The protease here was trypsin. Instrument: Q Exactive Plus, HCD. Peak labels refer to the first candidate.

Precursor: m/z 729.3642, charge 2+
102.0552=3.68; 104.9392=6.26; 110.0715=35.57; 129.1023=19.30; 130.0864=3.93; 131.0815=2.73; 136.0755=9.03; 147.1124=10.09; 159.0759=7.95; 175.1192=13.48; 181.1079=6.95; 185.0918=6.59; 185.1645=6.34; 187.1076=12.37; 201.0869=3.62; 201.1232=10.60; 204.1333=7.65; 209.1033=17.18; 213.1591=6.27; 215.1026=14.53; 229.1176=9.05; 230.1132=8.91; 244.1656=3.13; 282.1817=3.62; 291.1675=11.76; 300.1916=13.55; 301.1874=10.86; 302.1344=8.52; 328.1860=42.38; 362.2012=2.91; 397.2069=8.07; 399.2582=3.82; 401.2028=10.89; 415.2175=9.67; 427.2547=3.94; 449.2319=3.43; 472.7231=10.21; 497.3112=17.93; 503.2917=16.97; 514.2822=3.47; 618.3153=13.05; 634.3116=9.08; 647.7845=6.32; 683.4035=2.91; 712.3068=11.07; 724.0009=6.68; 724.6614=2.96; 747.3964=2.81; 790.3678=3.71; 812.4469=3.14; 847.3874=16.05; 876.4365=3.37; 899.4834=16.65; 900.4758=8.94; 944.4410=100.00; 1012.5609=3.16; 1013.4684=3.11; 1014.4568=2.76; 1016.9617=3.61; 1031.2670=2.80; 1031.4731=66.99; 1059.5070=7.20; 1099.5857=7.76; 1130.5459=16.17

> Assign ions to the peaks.
y1+: 175.1192
y5+: 503.2917
y6+: 618.3153
y8+: 790.3678
y9+: 847.3874
y10+: 944.4410
y10++: 472.7231
y11+: 1031.4731
y12+: 1130.5459
b2+: 215.1026
b3+: 328.1860
b4+: 427.2547
b5+: 514.2822
y11-H2O+: 1013.4684
y11-NH3+: 1014.4568
a2+: 187.1076
a3+: 300.1916
a4+: 399.2582
internal-SP: 185.0918
internal-IV-CO: 185.1645
internal-SL: 201.1232
internal-IV: 213.1591
internal-DI: 229.1176
internal-DIVS: 415.2175

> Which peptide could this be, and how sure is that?
VDIVSPGGDN(+0.98)AGSLR - high

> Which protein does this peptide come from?
G protein-regulated inducer of neurite outgrowth 1 (Gprin1, Q3UNH4), residues 178 to 192.

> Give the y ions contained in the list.
y1, y5, y6, y8, y9, y10, y11 and y12.

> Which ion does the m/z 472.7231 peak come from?
What appears at m/z 472.7231 is y10++, namely the last 10 residues (PGGDNAGSLR), charge 2+.